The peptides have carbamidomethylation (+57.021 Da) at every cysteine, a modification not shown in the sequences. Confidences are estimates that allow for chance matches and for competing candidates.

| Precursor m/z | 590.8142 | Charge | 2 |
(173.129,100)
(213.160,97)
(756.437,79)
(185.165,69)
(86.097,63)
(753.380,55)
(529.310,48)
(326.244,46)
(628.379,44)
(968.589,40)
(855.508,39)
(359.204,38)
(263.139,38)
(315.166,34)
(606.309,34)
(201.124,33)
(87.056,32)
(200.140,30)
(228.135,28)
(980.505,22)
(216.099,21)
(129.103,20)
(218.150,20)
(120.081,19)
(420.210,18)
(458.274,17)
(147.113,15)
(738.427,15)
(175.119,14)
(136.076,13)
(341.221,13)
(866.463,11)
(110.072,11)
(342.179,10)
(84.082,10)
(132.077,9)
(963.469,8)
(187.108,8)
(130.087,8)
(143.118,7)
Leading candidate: SLNLFSVSDAK
Match confidence: 99%
Chemical formula: C52H85N13O18; Stretches of unproven order: S1-L2, S6-V7, S8-D9
Identified fragments: 84.08 imm K-NH3, 86.10 imm L/I, 87.06 imm N, 120.08 imm F, 129.10 y1-H2O, 130.09 y1-NH3, 147.11 y1, 173.13 a2, 200.14 y2-H2O, 201.12 b2, 218.15 y2, 315.17 b3, 341.22 LNL internal, 420.21 y4, 606.31 y6, 753.38 y7, 866.46 y8, 980.51 y9

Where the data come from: The sample is from Sordaria macrospora. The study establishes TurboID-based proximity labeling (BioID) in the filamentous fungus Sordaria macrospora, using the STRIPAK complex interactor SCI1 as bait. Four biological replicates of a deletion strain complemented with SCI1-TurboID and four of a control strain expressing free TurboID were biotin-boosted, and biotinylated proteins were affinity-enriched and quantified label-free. Recorded for this sample: material: mycelium; medium: Sordaria Westergaard's medium with 50 nM biotin and 40 mg/L arginine; time: 4 days growth; treatment: biotin boost 10 µM, 30 min; extract: biotin affinity purification (Strep-Tactin). Proteins were proteolysed with trypsin. Instrument for these spectra: Q Exactive HF. Note that fragments of known charge are reported as if singly charged.